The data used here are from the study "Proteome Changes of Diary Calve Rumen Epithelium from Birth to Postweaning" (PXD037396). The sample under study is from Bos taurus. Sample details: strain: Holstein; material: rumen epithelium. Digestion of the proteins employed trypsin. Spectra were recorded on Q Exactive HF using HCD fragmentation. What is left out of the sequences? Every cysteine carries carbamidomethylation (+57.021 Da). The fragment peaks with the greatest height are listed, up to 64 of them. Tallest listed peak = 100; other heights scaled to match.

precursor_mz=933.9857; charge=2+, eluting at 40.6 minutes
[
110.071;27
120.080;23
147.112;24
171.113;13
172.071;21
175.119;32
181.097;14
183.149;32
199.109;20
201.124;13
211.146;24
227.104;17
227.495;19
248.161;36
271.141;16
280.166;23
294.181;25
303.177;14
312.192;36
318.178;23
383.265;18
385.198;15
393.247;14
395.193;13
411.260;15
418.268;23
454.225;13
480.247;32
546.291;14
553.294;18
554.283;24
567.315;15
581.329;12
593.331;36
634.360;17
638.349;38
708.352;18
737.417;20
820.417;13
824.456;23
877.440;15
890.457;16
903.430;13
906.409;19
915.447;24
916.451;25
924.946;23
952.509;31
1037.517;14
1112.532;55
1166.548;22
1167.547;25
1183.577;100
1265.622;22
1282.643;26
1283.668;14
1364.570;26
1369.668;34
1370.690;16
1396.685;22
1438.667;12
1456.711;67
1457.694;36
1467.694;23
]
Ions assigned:
147.112	y1 +K
248.161	y2 +T
418.268	y4 +AV
581.329	y5 +Y
638.349	y6 +G
737.417	y7 +V
824.456	y8 +S
952.509	y10 +GA
1112.532	y11 +C
1183.577	y12 +A
1282.643	y13 +V
1369.668	y14 +S
1456.711	y15 +S
877.440	y18 2+ +PTV
211.146	b2 +LP
312.192	b3 +T
411.260	b4 +V
915.447	b9
1166.548	y12-NH3
1265.622	y13-NH3
294.181	b3-H2O
393.247	b4-H2O
567.315	b6-H2O
183.149	a2
383.265	a4
171.113	internal VA
181.097	internal PT-H2O
199.109	internal PT
201.124	internal TV
916.451	b9 isotope
1167.547	y12-NH3 isotope
Leading candidate: LPTVSSVACGASVGYAVTK, confident
Intensity explained: 57%
Backbone bonds with an ion: 16 of 18
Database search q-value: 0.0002
Protein match: Regulator of chromosome condensation (RCC1, A0A3Q1LX10)
Residues: 380-398